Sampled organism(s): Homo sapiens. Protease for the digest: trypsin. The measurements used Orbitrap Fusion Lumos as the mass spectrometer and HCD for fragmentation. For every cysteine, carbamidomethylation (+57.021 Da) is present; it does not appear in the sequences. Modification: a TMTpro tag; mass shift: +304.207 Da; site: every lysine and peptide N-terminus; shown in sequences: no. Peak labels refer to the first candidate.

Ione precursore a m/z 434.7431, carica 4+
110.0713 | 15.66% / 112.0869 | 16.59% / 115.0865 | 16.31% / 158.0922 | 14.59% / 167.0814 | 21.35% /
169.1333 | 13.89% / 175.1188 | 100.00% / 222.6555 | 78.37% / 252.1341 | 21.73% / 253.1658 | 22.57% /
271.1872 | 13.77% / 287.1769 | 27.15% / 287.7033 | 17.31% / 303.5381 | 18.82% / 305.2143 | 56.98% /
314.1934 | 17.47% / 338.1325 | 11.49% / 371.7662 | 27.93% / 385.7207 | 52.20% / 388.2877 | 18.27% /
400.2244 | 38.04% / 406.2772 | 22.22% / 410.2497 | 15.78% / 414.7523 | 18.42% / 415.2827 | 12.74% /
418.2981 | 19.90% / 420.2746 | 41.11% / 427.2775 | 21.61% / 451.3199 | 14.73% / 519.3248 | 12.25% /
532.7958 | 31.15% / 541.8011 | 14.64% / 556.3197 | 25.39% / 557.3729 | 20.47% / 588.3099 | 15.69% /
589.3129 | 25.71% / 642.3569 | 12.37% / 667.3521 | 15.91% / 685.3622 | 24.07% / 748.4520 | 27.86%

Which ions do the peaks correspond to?
175.1188,y(1)
222.6555,y(3)++
287.1769,y(4)++
400.2244,y(6)++
418.2981,b(1)
287.7033,b(2)++
158.0922,y(1)-NH3
314.1934,y(2)-NH3
427.2775,y(3)-NH3
556.3197,y(4)-NH3
685.3622,y(5)-NH3
532.7958,y(9)-H3PO4++
557.3729,b(2)-NH3
420.2746,b(5)-H3PO4++
410.2497,p-H3PO4++++
112.0869,imm(R-NH3)
305.2143,cleaved tag

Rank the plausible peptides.
LRPVS(ph)PEEIRR (very strong, 99%)

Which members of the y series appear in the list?
y1, y3, y4 and y6.

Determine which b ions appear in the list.
b1 and b2.

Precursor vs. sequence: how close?
That is an error of -1.9 ppm, since the calculated m/z is 434.7439.